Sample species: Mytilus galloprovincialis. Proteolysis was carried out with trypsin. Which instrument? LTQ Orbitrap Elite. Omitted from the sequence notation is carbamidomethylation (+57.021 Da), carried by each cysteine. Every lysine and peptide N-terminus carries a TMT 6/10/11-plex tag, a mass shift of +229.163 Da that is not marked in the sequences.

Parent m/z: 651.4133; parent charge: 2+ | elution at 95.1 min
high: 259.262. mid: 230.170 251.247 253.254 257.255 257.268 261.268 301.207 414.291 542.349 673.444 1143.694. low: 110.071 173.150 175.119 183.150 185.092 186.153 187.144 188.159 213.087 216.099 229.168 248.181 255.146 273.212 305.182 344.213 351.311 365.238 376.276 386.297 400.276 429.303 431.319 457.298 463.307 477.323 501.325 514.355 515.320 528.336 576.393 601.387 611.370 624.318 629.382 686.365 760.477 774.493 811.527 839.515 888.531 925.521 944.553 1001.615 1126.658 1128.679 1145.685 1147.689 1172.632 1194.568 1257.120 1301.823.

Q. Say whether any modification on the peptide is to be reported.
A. None.

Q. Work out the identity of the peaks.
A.
y1 376.276
y2 463.307
y3 576.393
y4 673.444
y5 760.477
y6 888.531
y7 1001.615
b1 301.207
b2 414.291
b3 542.349
b4 629.382
b6 839.515
b4-H2O 611.370
a1 273.212
a2 386.297
a3 514.355
a4 601.387
a6 811.527
precursor 1301.823
cleaved tag 230.170

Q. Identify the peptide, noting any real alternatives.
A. ALQSPISK (confidence 0.99)

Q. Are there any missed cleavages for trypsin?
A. It has none.